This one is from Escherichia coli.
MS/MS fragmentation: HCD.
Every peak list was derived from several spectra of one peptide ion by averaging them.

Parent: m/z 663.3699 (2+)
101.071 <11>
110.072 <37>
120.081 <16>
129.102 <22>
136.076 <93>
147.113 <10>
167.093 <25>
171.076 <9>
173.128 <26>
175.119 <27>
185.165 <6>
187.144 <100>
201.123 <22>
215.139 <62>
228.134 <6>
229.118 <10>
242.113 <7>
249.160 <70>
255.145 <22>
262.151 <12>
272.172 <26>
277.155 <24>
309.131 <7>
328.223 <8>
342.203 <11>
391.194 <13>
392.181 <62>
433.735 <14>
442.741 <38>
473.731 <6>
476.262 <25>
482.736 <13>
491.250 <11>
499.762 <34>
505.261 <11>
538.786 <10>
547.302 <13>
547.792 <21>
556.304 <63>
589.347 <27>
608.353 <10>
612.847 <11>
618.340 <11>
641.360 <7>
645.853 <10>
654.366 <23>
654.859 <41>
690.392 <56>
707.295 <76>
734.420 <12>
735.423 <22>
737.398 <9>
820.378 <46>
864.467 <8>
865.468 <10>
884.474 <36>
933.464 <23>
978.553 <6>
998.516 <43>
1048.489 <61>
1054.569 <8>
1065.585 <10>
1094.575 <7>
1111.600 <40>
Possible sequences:
* TILNH(+57.02)TLGFPR (0.80)
* TIINH(+57.02)TLGFPR (0.15)
Ion assignments (first sequence):
- a2, 187.144
- y9^2, 556.304
- b2, 215.139
- y6, 690.392
- y8, 998.516
- precursor-NH3^2, 654.859
- y9, 1111.600
- y7^2, 442.741
- H immonium, 110.072
- y7, 884.474
- y8^2, 499.762
- y5, 589.347
- y1, 175.119
- y2, 272.172
- y4, 476.262
- precursor-H2O^2, 654.366
- y2-NH3, 255.145
- y9-NH3^2, 547.792
- F immonium, 120.081
- y7-H2O^2, 433.735
- y9-H2O^2, 547.302
- y10^2, 612.847
- b5-H2O, 618.340
- y8-NH3^2, 491.250
- b6, 737.398
- b9, 1054.569
- b3, 328.223
- internal-NH(+57.02), 309.131
- y9-NH3, 1094.575
- internal-LN, 228.134